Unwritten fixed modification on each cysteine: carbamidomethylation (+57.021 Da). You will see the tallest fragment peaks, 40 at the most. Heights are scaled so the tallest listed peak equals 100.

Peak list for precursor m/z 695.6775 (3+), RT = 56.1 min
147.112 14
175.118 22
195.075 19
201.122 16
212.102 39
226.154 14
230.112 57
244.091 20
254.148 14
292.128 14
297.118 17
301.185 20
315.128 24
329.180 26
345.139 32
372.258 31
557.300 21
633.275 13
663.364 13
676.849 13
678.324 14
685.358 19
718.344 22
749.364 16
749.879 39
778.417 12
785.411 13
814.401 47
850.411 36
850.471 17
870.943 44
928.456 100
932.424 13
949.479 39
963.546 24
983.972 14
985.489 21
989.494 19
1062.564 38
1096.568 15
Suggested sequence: TQDLEEQQPSVEQELRR
P(correct): 0.90
Modifications: none
Mass error: -1.3 ppm
Bond coverage: 7 of 16
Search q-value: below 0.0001
From protein: Mical-like 2b (micall2b, A0A671TH46)
Position in protein: 686-702
Species: Sparus aurata
Precursor neutral mass: 2084.011 Da
Peak annotations:
928.456  y15^2+
230.112  b2
814.401  y13^2+
870.943  y14^2+
212.102  b2-H2O
749.879  y12^2+
345.139  b3
175.118  y1
557.300  y9^2+
244.091  int QD
685.358  y11^2+
1096.568  y9-NH3
983.972  y16-NH3^2+
676.849  y11-NH3^2+

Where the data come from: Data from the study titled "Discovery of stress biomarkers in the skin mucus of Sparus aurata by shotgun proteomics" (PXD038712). Sample from Sparus aurata. Recorded for this sample: material: skin mucus; treatment: hypoxia. Cleaved with trypsin. Spectra from Q Exactive.